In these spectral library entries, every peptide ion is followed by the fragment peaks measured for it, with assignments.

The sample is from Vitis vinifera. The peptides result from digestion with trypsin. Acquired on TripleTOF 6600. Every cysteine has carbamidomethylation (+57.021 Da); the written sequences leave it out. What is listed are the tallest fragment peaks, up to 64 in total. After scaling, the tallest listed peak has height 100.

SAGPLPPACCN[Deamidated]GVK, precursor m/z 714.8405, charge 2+
115.087,5
127.083,7
129.441,2
131.085,2 (a2)
147.114,9 (y1)
147.121,4
155.083,19 (internal GP)
159.076,2 (b2)
172.108,5
183.146,11
184.156,4
199.062,4
216.040,4
229.156,4 (y2-NH3)
240.171,10
250.163,5
268.167,7 (internal GPL)
278.124,14
284.160,5
285.154,4 (a4)
295.141,15 (b4-H2O)
295.156,4
296.305,4
303.202,4 (y3)
311.207,4
313.156,8 (b4)
363.199,8
363.248,5
380.230,4
381.205,4
398.240,24 (a5)
399.254,9
408.227,9 (b5-H2O)
426.179,4 (internal PPAC)
426.239,17 (b5)
427.233,5
453.695,5 (y8^2+)
495.284,4
496.303,5
502.227,45 (y9^2+)
502.721,39 (y9^2+ isotope)
523.299,4 (b6)
604.201,5
606.849,11
635.815,4 (y12^2+)
636.297,5
701.241,32 (internal PPACCN[Deamidated])
702.236,5 (internal PPACCN[Deamidated] isotope)
702.257,4
738.292,6 (y6)
738.323,5
809.335,4 (y7)
857.337,8
875.361,9
888.387,4
905.421,4
906.372,23 (y8)
906.392,24
907.414,5
985.424,8
986.403,5 (y9-NH3)
1002.449,11
1003.445,100 (y9)
1116.525,4 (y10)
Estimated probability: 0.90

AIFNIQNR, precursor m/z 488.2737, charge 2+
103.053,1
120.080,36 (imm(F))
121.086,2 (imm(F) isotope)
136.074,1
157.134,87 (a2)
158.144,2
175.120,7 (y1)
185.130,36 (b2)
186.137,3
200.137,1
217.096,5
233.212,2
234.125,4 (internal FN-CO)
245.097,1
253.191,1
261.163,2 (internal IF)
262.121,18 (internal FN)
272.005,1
287.179,4
289.153,5
289.165,9 (y2)
299.172,1
314.179,1
330.182,1
332.194,4 (b3)
356.565,1
365.160,1
375.190,2
375.204,4 (internal IFN)
382.184,1
383.167,1
387.699,7 (y6-NH3^2+)
396.214,14 (y6^2+)
396.722,2 (y6^2+ isotope)
399.209,2 (y3-H2O)
400.200,4 (y3-NH3)
401.223,2
403.206,1
417.222,28 (y3)
429.196,2
429.226,2
446.236,6 (b4)
479.795,3
514.305,3
530.293,19
530.309,17 (y4)
531.304,4 (y4 isotope)
531.326,2
540.277,2
540.293,2
560.325,2
610.286,2
610.312,2
627.321,5 (y5-NH3)
644.348,39 (y5)
645.371,6
655.309,3
655.329,2
774.393,8 (y6-NH3)
775.386,3 (y6-NH3 isotope)
791.420,100 (y6)
802.384,5
802.408,3
845.442,2
Estimated probability: 0.99